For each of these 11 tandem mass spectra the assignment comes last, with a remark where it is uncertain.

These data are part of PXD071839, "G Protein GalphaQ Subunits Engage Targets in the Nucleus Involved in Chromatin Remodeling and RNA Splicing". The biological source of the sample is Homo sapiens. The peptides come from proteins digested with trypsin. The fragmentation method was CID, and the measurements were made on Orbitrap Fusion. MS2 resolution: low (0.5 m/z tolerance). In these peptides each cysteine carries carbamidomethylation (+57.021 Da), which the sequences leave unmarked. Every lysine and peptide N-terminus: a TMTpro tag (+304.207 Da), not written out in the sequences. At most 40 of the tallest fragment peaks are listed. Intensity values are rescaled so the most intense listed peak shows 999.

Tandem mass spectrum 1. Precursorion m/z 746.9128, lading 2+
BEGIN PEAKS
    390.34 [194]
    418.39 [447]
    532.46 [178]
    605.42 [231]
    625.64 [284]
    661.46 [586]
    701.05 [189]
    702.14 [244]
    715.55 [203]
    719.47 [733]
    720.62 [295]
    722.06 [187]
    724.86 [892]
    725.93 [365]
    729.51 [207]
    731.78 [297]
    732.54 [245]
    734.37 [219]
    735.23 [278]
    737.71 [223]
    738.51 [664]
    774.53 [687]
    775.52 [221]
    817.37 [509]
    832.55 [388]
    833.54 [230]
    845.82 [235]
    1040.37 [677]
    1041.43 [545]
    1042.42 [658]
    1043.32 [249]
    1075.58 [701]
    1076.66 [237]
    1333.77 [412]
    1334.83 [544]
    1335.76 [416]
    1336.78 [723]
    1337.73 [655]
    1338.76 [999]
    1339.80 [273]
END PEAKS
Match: none found

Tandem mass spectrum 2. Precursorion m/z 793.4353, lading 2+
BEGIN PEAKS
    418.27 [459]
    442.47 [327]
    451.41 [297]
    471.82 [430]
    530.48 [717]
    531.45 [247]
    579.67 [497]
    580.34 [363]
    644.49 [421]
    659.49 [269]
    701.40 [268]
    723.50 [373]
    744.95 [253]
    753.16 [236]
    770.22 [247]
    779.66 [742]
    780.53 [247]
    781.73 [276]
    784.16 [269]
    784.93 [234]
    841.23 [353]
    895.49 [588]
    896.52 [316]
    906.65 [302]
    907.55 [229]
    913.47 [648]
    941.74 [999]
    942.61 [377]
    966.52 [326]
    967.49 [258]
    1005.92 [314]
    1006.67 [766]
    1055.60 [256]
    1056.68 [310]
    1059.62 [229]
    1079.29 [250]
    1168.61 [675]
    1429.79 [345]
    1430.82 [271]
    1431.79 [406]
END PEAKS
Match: LLFEVFDENR, probability 45%; else other, probability 55%
Peak labels: y6 (779.66); y9 (1168.61); y3 or b1 (418.27); b5 (906.65); y8 (1055.60); y6 isotope (780.53)

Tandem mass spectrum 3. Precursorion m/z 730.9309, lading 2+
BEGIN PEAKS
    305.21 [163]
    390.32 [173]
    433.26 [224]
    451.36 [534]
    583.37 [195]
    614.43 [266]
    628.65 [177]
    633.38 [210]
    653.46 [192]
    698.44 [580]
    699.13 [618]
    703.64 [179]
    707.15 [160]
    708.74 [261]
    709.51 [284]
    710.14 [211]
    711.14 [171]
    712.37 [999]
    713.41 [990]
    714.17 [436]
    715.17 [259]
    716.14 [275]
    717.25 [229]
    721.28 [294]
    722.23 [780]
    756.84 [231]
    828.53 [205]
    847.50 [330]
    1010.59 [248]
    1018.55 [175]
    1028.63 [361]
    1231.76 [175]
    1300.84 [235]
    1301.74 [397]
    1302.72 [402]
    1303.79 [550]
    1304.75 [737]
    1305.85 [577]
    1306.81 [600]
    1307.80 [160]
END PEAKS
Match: QAETLYK, probability 50%; else other, probability 50%
Peak labels: parent-H2O^2+ (722.23); y1 (451.36); y6 (1028.63); b5 (847.50); y3-H2O (709.51); y2 (614.43); b6 (1010.59); b1 (433.26); b3 (633.38); y4 (828.53)

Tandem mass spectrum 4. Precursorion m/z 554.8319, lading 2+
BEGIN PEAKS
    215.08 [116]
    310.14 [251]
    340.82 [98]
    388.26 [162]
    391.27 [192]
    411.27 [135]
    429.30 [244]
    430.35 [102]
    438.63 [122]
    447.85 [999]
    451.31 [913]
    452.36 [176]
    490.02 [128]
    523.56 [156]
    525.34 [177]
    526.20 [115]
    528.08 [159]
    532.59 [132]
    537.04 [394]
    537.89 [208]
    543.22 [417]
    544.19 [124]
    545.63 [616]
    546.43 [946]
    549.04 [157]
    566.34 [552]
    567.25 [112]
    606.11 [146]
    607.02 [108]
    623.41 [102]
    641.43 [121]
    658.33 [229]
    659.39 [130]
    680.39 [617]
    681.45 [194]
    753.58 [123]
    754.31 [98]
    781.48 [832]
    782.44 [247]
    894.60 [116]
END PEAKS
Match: none found

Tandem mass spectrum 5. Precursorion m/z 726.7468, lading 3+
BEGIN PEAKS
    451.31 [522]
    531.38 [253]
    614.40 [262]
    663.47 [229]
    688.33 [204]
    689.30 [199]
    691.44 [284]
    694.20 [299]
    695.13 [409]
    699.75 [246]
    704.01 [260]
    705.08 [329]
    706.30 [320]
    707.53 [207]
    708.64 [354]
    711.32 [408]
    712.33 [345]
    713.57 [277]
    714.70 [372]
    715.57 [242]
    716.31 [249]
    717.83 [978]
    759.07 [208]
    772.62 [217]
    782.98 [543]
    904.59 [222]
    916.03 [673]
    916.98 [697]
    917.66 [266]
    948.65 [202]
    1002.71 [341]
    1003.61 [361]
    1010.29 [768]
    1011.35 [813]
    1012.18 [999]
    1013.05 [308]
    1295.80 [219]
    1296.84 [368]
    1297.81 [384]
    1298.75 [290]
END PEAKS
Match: KNPLGNCGDINLVR, probability 25%; else other, probability 75%
Peak labels: b9^2+ (782.98); b13^2+ (1002.71); y5 (614.40); b8-H2O^2+ (716.31); b7-H2O^2+ or b7-NH3^2+ (688.33); b3 (948.65)

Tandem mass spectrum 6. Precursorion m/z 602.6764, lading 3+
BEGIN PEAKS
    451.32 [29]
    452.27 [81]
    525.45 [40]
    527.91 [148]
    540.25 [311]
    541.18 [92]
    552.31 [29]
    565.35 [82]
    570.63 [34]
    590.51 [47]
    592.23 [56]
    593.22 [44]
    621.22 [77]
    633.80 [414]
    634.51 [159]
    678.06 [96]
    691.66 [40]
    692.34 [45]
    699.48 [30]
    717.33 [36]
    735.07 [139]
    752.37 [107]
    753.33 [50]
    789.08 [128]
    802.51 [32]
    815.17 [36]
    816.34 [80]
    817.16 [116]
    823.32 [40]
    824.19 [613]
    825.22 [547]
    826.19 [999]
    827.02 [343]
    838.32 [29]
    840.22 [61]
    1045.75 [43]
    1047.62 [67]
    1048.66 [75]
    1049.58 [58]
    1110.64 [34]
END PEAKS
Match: FIGKPDMAYR, probability 98%
Peak labels: b6^2+ (633.80); y4 (540.25); b4^2+ (527.91); b8^2+ (735.07); y6 (752.37); y9^2+ (678.06); y4 isotope (541.18); b2 (565.35); b1 (452.27); y6 isotope (753.33); b7^2+ (699.48)

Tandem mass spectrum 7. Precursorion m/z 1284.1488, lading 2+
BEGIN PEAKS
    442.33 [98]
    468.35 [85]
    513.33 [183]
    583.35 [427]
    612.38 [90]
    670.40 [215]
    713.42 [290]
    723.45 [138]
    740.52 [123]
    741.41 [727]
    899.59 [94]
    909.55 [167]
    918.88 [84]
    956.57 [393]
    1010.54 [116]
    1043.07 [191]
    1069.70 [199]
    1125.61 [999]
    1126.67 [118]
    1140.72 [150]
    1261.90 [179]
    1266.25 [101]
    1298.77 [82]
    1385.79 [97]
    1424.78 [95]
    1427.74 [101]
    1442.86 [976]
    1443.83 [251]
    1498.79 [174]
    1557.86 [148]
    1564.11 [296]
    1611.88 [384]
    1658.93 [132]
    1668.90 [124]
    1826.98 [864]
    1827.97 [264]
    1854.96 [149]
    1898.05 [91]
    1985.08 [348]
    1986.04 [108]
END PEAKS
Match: no confident match

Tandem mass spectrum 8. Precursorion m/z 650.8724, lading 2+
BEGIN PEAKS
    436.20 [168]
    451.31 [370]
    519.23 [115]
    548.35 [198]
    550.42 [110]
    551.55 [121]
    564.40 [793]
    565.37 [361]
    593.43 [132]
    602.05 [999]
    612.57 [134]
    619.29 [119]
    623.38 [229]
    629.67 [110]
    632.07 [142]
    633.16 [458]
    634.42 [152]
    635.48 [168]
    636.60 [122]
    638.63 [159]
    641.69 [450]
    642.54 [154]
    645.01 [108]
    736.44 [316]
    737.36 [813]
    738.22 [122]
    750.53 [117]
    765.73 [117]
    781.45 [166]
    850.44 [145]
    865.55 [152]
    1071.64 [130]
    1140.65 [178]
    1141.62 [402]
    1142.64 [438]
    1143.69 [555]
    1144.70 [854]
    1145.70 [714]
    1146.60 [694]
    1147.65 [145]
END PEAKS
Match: DGSATNK, probability 45%; else other, probability 55%
Peak labels: y4 (737.36); b3 (564.40); parent-H2O^2+ (641.69); y1 (451.31); b5 (736.44); y2-NH3 (548.35); b4 (635.48); b6 (850.44); y4 isotope (738.22)

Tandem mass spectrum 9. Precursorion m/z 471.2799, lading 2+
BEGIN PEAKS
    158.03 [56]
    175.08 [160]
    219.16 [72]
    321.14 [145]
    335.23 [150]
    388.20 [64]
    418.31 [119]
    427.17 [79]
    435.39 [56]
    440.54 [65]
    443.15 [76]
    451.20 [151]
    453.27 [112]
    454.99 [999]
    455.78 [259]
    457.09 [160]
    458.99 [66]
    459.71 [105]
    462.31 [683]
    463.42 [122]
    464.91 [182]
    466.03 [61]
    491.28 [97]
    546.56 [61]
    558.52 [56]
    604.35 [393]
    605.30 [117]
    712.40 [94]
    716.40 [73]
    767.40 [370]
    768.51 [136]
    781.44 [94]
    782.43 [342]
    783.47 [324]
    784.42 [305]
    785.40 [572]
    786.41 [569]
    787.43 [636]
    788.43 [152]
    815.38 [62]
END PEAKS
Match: unassigned

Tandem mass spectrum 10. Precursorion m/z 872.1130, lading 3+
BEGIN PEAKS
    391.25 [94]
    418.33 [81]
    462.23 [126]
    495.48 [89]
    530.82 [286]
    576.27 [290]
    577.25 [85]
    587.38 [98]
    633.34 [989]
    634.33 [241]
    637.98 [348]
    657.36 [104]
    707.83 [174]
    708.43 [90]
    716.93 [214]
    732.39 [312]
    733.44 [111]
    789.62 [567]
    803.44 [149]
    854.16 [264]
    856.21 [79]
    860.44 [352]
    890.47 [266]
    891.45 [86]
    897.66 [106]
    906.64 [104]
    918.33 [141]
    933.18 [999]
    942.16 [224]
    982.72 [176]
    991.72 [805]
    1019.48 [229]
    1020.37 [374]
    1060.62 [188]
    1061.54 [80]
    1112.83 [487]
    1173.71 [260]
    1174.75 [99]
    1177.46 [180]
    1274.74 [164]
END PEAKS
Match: none found

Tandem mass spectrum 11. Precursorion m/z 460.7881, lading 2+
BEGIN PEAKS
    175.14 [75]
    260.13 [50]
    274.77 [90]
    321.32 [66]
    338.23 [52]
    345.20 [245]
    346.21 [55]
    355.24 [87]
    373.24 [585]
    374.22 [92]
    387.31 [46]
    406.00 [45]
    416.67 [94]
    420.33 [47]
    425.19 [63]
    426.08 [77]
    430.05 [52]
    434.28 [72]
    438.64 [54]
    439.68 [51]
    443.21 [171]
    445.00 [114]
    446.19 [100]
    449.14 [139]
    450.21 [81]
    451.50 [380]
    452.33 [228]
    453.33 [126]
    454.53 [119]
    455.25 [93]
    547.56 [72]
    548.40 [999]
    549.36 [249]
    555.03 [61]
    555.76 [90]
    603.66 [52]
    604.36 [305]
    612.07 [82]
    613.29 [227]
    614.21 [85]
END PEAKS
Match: unidentified